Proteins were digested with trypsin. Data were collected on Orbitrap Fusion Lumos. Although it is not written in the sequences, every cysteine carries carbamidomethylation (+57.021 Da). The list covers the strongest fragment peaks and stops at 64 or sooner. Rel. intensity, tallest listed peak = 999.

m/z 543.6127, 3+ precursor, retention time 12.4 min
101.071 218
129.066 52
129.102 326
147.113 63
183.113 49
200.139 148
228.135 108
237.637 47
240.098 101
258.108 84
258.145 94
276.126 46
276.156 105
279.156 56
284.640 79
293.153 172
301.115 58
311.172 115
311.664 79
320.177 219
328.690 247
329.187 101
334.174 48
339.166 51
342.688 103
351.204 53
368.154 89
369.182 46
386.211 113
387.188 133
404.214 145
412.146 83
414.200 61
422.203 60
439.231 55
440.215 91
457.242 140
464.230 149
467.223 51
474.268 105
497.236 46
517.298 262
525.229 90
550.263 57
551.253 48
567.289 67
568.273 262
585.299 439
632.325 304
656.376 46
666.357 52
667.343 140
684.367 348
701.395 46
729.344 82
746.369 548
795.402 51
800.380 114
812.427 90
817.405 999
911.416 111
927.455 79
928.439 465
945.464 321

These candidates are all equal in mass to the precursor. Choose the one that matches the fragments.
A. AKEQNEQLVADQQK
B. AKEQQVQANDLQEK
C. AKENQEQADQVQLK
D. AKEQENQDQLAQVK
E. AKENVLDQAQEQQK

Answer: B (AKEQQVQANDLQEK). Matched b and y fragment ions: 4 for A, 15 for B, 3 for C, 4 for D and 3 for E.

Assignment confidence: near certain
Matched peaks:
101.071 imm. Q
129.102 y1-H2O
147.113 y1
183.113 b2-NH3
200.139 b2
228.135 int(QV)
240.098 int(EQ-H2O)
258.108 int(EQ)
258.145 y2-H2O
276.156 y2
284.640 b5-NH3++
293.153 b5++
301.115 int(AND)
311.172 b3-H2O
334.174 b6-NH3++
342.688 b6++
387.188 y3-NH3
404.214 y3
414.200 int(ANDL)
439.231 b4-H2O
440.215 b4-NH3
457.242 b4
464.230 y8-H2O++
517.298 y4
567.289 b5-H2O
568.273 b5-NH3
585.299 b5
632.325 y5
656.376 a6
666.357 b6-H2O
667.343 b6-NH3
684.367 b6
729.344 y6-NH3
746.369 y6
795.402 b7-NH3
800.380 y7-NH3
812.427 b7
817.405 y7
927.455 y8-H2O
928.439 y8-NH3
945.464 y8